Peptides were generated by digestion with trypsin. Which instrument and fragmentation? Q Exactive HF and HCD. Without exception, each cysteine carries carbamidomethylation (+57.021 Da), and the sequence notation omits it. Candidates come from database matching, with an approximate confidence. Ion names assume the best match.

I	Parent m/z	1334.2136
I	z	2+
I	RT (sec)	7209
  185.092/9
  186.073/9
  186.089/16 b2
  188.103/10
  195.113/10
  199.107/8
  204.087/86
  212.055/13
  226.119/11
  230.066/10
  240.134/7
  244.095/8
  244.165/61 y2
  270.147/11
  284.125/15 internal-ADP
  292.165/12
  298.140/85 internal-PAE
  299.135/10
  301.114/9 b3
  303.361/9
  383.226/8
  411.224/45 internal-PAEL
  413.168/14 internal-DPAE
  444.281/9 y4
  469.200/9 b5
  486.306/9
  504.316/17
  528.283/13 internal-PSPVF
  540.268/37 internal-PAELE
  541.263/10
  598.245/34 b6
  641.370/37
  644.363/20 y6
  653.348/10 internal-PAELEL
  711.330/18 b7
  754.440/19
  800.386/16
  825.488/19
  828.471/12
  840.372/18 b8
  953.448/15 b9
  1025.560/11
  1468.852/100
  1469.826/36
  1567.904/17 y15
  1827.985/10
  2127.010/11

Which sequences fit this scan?
* NADPAELELM[Oxidation]VPSPVFILAAESLPK, high

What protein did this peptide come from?
Collagen type VI alpha 3 chain (COL6A3, A0ABI7X184), residues 771 to 795.

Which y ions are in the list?
y2, y4, y6 and y15.